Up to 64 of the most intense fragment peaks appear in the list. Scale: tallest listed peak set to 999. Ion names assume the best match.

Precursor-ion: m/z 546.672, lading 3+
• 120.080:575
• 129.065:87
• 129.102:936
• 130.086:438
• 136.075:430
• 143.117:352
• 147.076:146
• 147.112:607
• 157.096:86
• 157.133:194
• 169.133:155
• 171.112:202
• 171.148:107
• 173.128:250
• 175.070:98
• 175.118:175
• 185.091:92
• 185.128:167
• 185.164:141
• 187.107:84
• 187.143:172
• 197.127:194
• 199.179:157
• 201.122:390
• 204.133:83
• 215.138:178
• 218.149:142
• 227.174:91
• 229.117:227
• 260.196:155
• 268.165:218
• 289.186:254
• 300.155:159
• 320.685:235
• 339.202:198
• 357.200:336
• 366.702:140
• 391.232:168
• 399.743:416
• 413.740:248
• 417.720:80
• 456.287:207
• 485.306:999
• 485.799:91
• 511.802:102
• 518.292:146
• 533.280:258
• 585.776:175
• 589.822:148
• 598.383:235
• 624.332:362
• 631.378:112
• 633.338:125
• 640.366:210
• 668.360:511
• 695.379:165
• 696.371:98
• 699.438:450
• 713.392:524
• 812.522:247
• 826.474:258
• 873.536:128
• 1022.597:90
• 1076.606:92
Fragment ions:
- 147.112: y(1) +K
- 218.149: y(2) +A
- 289.186: y(3) +A
- 485.306: y(5) +PV
- 598.383: y(6) +I
- 699.438: y(7) +T
- 812.522: y(8) +L
- 713.392: b(6)
- 357.200: b(6)++
- 826.474: b(7) +I
- 413.740: b(7)++
- 129.102: y(1)-H2O
- 130.086: y(1)-NH3
- 201.122: y(2)-NH3
- 695.379: b(6)-H2O
- 696.371: b(6)-NH3
- 1022.597: b(9)-H2O
- 511.802: b(9)-H2O++
- 268.165: internal PVA
- 339.202: internal PVAA
ID: RAKLEDILTIPVAAK
Assignment confidence: almost certain
Mods: none
Measured neutral mass: 1636.994 Da
Residues whose order the peaks leave open: R1-D6, P11-V12

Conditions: Protease for the digest: trypsin. MS/MS on Q Exactive Plus, fragmentation by HCD.